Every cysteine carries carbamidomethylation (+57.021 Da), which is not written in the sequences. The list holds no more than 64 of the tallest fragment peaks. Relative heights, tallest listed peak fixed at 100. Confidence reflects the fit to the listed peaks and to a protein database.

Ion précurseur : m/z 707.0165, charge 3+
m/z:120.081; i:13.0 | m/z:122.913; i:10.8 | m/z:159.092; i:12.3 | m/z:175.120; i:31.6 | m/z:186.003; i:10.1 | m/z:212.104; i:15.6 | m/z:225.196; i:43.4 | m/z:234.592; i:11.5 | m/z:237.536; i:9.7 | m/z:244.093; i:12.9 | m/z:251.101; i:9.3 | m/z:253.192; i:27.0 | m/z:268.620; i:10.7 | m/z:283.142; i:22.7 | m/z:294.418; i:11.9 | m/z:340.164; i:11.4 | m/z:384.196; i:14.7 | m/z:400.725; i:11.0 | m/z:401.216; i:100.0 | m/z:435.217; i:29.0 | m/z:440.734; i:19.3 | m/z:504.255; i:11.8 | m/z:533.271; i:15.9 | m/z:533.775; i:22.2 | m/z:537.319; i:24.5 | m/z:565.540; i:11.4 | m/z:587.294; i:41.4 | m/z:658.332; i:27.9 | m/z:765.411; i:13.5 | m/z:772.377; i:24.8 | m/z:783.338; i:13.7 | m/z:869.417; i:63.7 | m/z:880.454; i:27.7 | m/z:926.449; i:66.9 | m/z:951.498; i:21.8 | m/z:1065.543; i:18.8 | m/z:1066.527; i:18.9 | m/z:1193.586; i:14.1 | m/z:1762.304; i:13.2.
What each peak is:
175.120 → y1 +R
401.216 → y3 +PE
587.294 → y4 +W
658.332 → y5 +A
772.377 → y6 +N
869.417 → y7 +P
435.217 → y7^2
926.449 → y8 +G
253.192 → b2 +[+26.0157]-LL
537.319 → b4 +FH
880.454 → b7 +LDD
440.734 → b7^2
951.498 → b8 +A
1065.543 → b9 +N
533.271 → b9^2
1193.586 → b10 +Q
225.196 → a2
212.104 → int PN
283.142 → int QGP
340.164 → int GPNA
120.081 → F immonium
159.092 → W immonium
Suggested sequence: [+26.0157]-LLFHLDDANQGPNAWPER (confidence 0.80)

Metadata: Organisms in this study: Escherichia coli and Saccharomyces cerevisiae. Recorded for this sample: material: recombinant Trx-Pol32 RBM (aa 248-264) fusion protein expressed in E. coli; treatment: in vitro kinase reaction with TAP-tagged Cka2. The proteins had been digested by trypsin. Mass spectrometer: Orbitrap Exploris 480. Fragmentation method: HCD.